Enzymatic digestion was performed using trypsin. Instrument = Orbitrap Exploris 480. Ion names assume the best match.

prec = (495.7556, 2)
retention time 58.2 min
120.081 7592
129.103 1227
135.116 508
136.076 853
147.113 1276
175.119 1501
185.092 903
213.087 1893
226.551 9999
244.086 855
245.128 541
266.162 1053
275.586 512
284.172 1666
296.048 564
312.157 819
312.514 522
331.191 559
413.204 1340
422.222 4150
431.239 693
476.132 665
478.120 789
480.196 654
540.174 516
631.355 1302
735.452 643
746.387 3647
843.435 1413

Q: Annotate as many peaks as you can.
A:
147.11	y1 +K
284.17	y2 +H
431.24	y3 +F
631.36	y5 +VT
746.39	y6 +D
843.44	y7 +P
422.22	y7++
245.13	b2 +FP
129.10	y1-H2O
266.16	y2-H2O
185.09	internal PD-CO
213.09	internal PD
312.16	internal PDV
413.20	internal PDVT
120.08	imm. F

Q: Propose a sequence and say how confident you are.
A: {"FPDVTFHK": "99%"}

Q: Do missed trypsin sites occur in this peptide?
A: The peptide contains none.

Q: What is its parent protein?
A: 1-Cys peroxiredoxin (DAEQUDRAFT_720771, A0A165U965, Daedalea quercina), residues 206 to 213 (other genes whose proteins hold it: 1).